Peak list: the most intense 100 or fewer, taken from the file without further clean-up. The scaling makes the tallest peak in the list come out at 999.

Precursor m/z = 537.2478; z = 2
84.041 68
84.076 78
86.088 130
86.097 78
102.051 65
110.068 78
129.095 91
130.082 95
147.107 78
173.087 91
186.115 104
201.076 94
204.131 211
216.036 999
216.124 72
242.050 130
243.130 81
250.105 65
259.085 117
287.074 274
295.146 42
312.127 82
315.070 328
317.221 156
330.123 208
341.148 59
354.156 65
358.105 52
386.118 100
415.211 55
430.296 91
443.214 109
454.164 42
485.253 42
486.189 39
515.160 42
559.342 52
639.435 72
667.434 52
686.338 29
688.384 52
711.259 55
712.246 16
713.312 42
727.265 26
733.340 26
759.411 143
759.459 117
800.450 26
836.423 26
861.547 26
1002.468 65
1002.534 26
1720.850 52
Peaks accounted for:
204.131	y2
317.221	y3
430.296	y4
559.342	y5
688.384	y6
759.411	y7
1002.468	y8
315.070	b2
386.118	b3
515.160	b4
287.074	a2
443.214	int AEEL
86.097	immonium L/I
Rank 1: AY[Phospho]AEELLGK, 99%
Modified residues: phosphorylation on Y2
Formula: C45H73N10O18P
Share of listed intensity explained: 31%
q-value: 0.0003
From protein: Succinate--CoA ligase [ADP-forming] subunit beta (sucC, P80886)
Organism: Bacillus subtilis
Neutral mass: 1072.481 Da

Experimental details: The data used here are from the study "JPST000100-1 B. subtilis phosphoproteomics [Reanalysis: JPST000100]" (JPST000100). Taxonomy: Bacillus subtilis. Conditions of this sample: extract: phosphopeptide enrichment. Proteins were cut into peptides with trypsin. Data acquired on TripleTOF 5600.